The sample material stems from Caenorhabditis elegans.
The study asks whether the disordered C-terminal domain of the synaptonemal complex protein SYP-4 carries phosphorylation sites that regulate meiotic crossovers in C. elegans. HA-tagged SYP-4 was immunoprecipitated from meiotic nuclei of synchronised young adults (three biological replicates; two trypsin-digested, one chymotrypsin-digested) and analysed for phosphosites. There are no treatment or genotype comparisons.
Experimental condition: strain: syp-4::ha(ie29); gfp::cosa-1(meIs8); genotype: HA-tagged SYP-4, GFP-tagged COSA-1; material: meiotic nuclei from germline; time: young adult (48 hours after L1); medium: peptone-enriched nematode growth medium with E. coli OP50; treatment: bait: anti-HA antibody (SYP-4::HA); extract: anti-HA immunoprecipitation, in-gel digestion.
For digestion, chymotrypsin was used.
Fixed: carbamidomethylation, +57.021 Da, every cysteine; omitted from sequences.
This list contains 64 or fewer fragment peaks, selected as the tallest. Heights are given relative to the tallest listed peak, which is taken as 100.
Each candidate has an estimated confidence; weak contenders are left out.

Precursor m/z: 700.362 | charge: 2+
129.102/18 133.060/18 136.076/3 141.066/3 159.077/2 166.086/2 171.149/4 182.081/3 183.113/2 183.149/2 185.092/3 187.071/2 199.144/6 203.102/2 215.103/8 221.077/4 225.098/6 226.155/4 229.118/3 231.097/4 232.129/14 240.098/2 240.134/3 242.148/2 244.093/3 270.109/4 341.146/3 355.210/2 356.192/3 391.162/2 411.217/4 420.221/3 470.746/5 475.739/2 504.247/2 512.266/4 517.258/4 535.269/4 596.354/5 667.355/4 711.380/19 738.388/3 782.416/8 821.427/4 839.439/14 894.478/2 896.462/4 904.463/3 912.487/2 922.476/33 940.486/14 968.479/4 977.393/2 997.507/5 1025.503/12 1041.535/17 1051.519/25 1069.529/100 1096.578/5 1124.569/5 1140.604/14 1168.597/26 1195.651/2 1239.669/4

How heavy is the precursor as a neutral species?
1398.709 Da, which is the difference m/z − 1.00728 multiplied by 2.

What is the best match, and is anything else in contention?
TPRIQDAGTEVVN (confident, 99%)

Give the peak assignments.
133.060 is y1 | 141.066 is internal-GT-18 | 159.077 is internal-GT | 171.149 is internal-VV-28 | 187.071 is internal-DA | 199.144 is internal-VV | 203.102 is internal-TE-28 | 215.103 is y2-17 | 229.118 is internal-EV | 231.097 is internal-TE | 232.129 is y2 | 242.148 is internal-IQ | 244.093 is internal-QD | 355.210 is b3 | 356.192 is b6(2+) | 411.217 is b8-18(2+) | 420.221 is b8(2+) | 470.746 is b9(2+) | 535.269 is b10(2+) | 596.354 is b5 | 711.380 is b6 | 782.416 is b7 | 821.427 is b8-18 | 839.439 is b8 | 912.487 is a9 | 922.476 is b9-18 | 940.486 is b9 | 1041.535 is a10 | 1051.519 is b10-18 | 1069.529 is b10 | 1140.604 is a11 | 1168.597 is b11

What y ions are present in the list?
y1 and y2.